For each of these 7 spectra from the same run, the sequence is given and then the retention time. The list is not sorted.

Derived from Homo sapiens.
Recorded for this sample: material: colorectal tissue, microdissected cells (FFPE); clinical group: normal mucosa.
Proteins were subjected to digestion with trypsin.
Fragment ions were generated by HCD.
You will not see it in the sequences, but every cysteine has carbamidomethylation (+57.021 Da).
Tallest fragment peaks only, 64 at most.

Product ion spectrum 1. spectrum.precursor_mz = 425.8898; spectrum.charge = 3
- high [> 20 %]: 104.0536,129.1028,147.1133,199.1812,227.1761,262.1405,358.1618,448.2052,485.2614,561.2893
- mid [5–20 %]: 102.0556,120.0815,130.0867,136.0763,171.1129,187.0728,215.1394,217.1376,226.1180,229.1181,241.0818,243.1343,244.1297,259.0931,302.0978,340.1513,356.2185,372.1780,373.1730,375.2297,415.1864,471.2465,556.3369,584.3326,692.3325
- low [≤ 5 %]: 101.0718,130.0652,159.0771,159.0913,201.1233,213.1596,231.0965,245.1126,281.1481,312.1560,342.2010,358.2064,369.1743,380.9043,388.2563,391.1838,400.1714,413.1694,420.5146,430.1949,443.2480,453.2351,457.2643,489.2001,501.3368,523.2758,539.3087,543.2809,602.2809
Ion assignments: y1+ +K (147.1133), y2+ +D (262.1405), y3+ +E (391.1838), y4+ +G (448.2052), y5+ +I (561.2893), y5++ (281.1481), y6+ +M (692.3325), b2+ +LI (227.1761), b3+ +E (356.2185), b4+ +E (485.2614), b5+ +V (584.3326), y1-H2O+ (129.1028), y1-NH3+ (130.0867), y2-H2O+ (244.1297), y2-NH3+ (245.1126), y3-H2O+ (373.1730), y4-H2O+ (430.1949), y5-H2O+ (543.2809), a2+ (199.1812), a4+ (457.2643), a5+ (556.3369), int GE-CO (159.0771), int IG (171.1129), int GE (187.0728), int EV-CO (201.1233), int IE-CO (215.1394), int EV (229.1181), int EE-CO (231.0965), int EE-H2O (241.0818), int IE (243.1343), int EE (259.0931), int GED (302.0978), int EEV-H2O (340.1513), int EEV (358.1618), int IEE (372.1780), int IGED (415.1864), int IEEV (471.2465), int EEVM (489.2001), imm E (102.0556), imm M (104.0536)
Suggested sequence: LIEEVMIGEDK
P(correct): 0.99
Recorded at 123.5 min

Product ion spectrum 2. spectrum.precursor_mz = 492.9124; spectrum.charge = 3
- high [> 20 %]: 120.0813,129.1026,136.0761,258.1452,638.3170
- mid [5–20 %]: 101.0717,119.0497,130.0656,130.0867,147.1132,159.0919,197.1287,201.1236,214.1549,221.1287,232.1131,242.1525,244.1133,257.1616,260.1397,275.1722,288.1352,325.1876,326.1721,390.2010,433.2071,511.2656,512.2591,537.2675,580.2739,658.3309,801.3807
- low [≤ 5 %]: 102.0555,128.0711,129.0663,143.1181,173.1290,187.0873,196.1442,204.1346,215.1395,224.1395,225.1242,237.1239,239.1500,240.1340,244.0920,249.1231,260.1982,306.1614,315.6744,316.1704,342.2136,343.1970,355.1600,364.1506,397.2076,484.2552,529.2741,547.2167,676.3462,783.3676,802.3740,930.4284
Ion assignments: y1+ +K (147.1132), y2+ +Q (275.1722), y3+ +D (390.2010), y4+ +F (537.2675), y5+ +T (638.3170), y6+ +Y (801.3807), b2+ +QL (242.1525), b3+ +T (343.1970), b4+ +W (529.2741), b5+ +F (676.3462), y1-H2O+ (129.1026), y1-NH3+ (130.0867), y2-H2O+ (257.1616), y2-NH3+ (258.1452), y3-NH3++ (187.0873), y6-H2O+ (783.3676), b2-H2O+ (224.1395), b2-NH3+ (225.1242), b3-H2O+ (325.1876), b3-NH3+ (326.1721), b4-H2O+ (511.2656), b5-H2O+ (658.3309), a1+ (101.0717), a2+ (214.1549), int LT-H2O (197.1287), int LT (215.1395), int TF-CO (221.1287), int DQ (244.0920), int TF (249.1231), int TW-CO (260.1397), int TW (288.1352), int TFD (364.1506), imm F (120.0813), imm Y (136.0761), imm W (159.0919)
Suggested sequence: QLTWFYTFDQK
P(correct): 0.99
Recorded at 181.9 min

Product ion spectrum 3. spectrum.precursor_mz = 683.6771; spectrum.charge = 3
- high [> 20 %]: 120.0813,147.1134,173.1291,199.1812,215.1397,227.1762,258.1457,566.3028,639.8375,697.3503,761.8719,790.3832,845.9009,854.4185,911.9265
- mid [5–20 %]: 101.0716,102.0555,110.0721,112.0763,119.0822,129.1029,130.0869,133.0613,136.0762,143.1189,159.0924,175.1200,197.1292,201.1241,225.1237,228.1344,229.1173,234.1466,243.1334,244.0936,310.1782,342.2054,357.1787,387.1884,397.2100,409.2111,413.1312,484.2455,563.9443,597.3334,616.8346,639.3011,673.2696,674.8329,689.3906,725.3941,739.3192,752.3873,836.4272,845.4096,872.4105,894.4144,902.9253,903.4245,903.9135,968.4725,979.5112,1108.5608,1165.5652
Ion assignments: y1+ +R (175.1200), y10++ (566.3028), y11++ +F (639.8375), y12++ +D (697.3503), y13++ +E (761.8719), y14++ +G (790.3832), y15++ +Q (854.4185), y16++ +D (911.9265), y17++ +L (968.4725), b2+ +IL (227.1762), b3+ +D (342.2054), b15++ (845.9009), y15-H2O++ (845.4096), y16-H2O++ (902.9253), b6-NH3+ (639.3011), a2+ (199.1812), int LD-CO (201.1241), int LD (229.1173), int DQ (244.0936), int LDQ (357.1787), imm Q (101.0716), imm E (102.0555), imm F (120.0813), y16-H2O++ 13C (903.4245)
Suggested sequence: ILDQGEDFPASEMTRIAR
P(correct): 0.99
Recorded at 146.3 min

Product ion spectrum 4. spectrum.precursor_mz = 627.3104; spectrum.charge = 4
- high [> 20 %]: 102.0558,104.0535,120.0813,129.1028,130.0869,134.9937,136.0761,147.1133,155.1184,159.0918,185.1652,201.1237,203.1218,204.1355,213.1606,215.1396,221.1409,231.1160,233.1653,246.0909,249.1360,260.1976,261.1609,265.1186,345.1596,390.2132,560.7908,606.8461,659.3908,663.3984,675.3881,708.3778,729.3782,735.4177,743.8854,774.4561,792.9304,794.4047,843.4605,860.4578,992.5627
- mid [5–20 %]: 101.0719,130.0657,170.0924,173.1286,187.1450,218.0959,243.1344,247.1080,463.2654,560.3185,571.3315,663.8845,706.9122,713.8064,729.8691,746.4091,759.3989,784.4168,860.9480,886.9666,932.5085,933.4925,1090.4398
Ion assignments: y1+ +K (147.1133), y2+ +L (260.1976), y9++ (571.3315), y10++ +A (606.8461), y11++ +L (663.3984), y12++ +S (706.9122), y13++ +G (735.4177), y14++ +N[Deamidated] (792.9304), y15++ +T (843.4605), y16++ +S (886.9666), b2+ +VM (231.1160), b3+ +N (345.1596), y1-H2O+ (129.1028), y1-NH3+ (130.0869), y14-NH3++ (784.4168), a2+ (203.1218), imm Q (101.0719), imm E (102.0558), imm M (104.0535), imm F (120.0813)
Suggested sequence: VMNMEESTN[Deamidated]GSLAAEFRHLQLK
P(correct): 0.99
Recorded at 163.9 min

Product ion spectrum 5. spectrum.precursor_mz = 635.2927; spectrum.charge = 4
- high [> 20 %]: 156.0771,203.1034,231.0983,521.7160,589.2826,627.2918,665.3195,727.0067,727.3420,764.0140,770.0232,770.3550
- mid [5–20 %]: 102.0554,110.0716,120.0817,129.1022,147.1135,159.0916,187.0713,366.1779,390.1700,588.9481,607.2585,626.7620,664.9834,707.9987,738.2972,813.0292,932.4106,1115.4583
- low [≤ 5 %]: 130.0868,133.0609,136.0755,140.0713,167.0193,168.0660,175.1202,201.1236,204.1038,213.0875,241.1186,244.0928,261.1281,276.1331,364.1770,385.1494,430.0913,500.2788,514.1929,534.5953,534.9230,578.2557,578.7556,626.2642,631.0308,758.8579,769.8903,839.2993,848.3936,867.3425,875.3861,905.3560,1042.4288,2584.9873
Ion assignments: y1+ +R (175.1202), y8++ (500.2788), y14+++ (534.5953), y15+++ +Y (588.9481), y16+++ +D (627.2918), y17+++ +I (664.9834), y18+++ +E (707.9987), y19+++ +G (727.0067), y20+++ +E (770.0232), y21+++ +E (813.0292), b2+ +TE (231.0983), b2-H2O+ (213.0875), a2+ (203.1034), precursor-NH3++++ (631.0308), imm E (102.0554), imm Y (136.0755), y15+++ 13C (589.2826), y17+++ 13C (665.3195), y19+++ 13C (727.3420), y20+++ 13C (770.3550)
Suggested sequence: TEEGEIDYSAEEGENRREATPR
P(correct): 0.99
Recorded at 72.3 min

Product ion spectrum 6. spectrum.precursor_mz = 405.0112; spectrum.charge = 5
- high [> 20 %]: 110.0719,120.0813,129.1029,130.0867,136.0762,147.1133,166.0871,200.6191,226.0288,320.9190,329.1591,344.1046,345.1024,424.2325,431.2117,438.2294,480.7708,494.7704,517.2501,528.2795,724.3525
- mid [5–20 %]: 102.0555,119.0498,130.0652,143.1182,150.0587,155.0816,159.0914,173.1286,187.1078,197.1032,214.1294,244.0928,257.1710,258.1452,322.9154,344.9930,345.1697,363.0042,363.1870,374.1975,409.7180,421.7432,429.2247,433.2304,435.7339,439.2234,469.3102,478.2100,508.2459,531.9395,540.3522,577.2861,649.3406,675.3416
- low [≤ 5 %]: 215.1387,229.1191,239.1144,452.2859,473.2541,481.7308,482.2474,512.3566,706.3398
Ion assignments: y1+ +K (147.1133), y3+ +SE (363.1870), y4+ +D (478.2100), y5+ +V (577.2861), y6+ +F (724.3525), y7++ +H (431.2117), y8++ +T (481.7308), y9++ +A (517.2501), y9+++ (345.1697), y14+++ (531.9395), b2+ +GR (214.1294), b3+ +D (329.1591), b6++ +VYR (374.1975), b7++ +A (409.7180), b8++ +G (438.2294), b9++ +I (494.7704), b12++ +ATH (649.3406), b12+++ (433.2304), b13+++ +F (482.2474), y1-H2O+ (129.1029), y1-NH3+ (130.0867), y2-H2O+ (258.1452), y6-H2O+ (706.3398), y9-H2O++ (508.2459), b2-NH3+ (197.1032), b8-H2O++ (429.2247), int TH (239.1144), imm E (102.0555), imm H (110.0719), imm F (120.0813), imm Y (136.0762)
Suggested sequence: GRDVYRAGIATHFVDSEK
P(correct): 0.99
Recorded at 94.0 min

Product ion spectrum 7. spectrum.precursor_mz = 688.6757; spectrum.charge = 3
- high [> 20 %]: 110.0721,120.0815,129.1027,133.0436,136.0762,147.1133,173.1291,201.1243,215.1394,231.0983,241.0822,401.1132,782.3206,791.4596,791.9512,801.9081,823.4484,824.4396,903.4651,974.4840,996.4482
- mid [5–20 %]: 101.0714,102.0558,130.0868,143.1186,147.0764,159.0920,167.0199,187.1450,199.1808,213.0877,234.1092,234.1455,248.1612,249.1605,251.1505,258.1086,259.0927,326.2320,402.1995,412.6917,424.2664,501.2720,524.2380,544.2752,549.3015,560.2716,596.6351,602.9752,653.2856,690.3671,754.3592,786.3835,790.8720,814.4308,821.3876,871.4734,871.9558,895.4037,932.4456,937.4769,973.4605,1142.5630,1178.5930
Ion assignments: y1+ +K (147.1133), y2+ +T (248.1612), y4+ +EM[Oxidation] (524.2380), y5+ +E (653.2856), y6+ +E (782.3206), y7+ +L (895.4037), y8+ +T (996.4482), y14++ (823.4484), y14+++ (549.3015), y15++ +C (903.4651), b2+ +EE (259.0927), y1-H2O+ (129.1027), y1-NH3+ (130.0868), y14-H2O++ (814.4308), b2-H2O+ (241.0822), b3-H2O+ (401.1132), b7-H2O++ (412.6917), a1+ (102.0558), a2+ (231.0983), int PAVR (424.2664), imm C(cam) (133.0436)
Suggested sequence: EECPAVRLITLEEEM[Oxidation]TK
P(correct): 0.99
Recorded at 150.0 min